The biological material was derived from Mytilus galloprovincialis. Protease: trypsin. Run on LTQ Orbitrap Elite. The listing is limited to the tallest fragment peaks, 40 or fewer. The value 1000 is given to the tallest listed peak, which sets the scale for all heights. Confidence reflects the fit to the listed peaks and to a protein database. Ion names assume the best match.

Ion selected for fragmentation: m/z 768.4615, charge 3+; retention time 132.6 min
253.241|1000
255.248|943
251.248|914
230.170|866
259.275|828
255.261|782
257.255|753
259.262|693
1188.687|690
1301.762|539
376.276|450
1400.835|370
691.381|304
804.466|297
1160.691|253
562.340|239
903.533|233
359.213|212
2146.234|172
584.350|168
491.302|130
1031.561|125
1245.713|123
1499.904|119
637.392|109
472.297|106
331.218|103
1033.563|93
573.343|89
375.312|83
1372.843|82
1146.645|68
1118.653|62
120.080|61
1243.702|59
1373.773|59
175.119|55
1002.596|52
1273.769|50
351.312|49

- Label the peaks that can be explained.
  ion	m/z
intact tag	230.170
a1+	331.218
b1+	359.213
y1+	376.276
b2+	472.297
y2+	491.302
y3+	562.340
b3+	573.343
y4+	691.381
y5+	804.466
y6+	903.533
y7+	1002.596
a6+	1160.691
b6+	1188.687
a7+	1273.769
b7+	1301.762
a8+	1372.843
y10+	1373.773
b8+	1400.835
b9+	1499.904

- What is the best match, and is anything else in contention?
  * [+229.1629]-ELTK[+229.1629]EELVVIEADK[+229.1629], 99%

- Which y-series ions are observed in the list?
  y1, y2, y3, y4, y5, y6, y7 and y10.

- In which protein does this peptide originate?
  Regulator of microtubule dynamics protein 1 (MGAL_10B019726, A0A8B6DZL5), residues 67 to 80 (other genes whose proteins hold it: 1).

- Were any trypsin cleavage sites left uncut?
  1, namely after K4.